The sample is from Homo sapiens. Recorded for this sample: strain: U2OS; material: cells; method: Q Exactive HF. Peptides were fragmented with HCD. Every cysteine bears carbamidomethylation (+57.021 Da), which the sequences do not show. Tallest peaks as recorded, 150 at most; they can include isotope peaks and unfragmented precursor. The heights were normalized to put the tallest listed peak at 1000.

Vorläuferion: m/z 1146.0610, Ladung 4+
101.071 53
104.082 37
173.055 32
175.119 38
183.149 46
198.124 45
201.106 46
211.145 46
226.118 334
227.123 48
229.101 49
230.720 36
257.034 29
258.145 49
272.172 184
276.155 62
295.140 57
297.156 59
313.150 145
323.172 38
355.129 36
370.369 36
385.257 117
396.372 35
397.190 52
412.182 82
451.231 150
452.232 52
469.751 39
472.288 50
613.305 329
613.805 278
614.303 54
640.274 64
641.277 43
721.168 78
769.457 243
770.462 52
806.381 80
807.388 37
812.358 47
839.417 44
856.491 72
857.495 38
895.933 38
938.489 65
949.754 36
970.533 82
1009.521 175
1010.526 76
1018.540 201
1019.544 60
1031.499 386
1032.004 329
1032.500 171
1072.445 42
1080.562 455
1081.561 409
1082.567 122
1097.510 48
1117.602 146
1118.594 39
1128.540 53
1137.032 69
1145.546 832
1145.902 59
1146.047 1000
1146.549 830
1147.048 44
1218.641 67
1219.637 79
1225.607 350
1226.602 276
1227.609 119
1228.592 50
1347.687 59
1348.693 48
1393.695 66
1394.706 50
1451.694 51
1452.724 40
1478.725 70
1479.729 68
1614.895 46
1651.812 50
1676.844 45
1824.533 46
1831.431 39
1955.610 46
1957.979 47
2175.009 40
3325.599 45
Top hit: [Acetyl]-EDDGFFLGERIPLPPHLCRPMPAQDTAMETFNSPSLSLPR (confidence 0.90)
Mods: acetylation on the N-terminus; Formula: C202H310N54O62S3; Calculated mass: 4580.1927 Da; Mass error: +4.8 ppm; Intensity explained: 26%; Bonds covered: 12 of 39; Source protein: Prickle planar cell polarity protein 3 (PRICKLE3, O43900); Protein's organism: Homo sapiens; Measured neutral mass: 4580.215 Da
Fragment annotation: {"101.071": "imm Q", "175.119": "y1", "272.172": "y2", "297.156": "internal PAQ", "385.257": "y3", "397.190": "internal PMPA", "412.182": "internal PAQD", "472.288": "y4", "640.274": "internal PMPAQD", "641.277": "internal PMPAQD isotope", "769.457": "y7", "770.462": "y7 isotope", "806.381": "b14-NH3²⁺", "856.491": "y8", "857.495": "y8 isotope", "970.533": "y9", "1031.499": "y19²⁺", "1032.004": "y19²⁺ isotope", "1032.500": "y19²⁺ 2nd isotope", "1117.602": "y10", "1137.032": "y21-NH3²⁺", "1218.641": "y11", "1219.637": "y11 isotope", "1347.687": "y12", "1348.693": "y12 isotope", "1478.725": "y13", "1479.729": "y13 isotope", "1957.979": "b17-H2O", "2175.009": "y20-H2O"}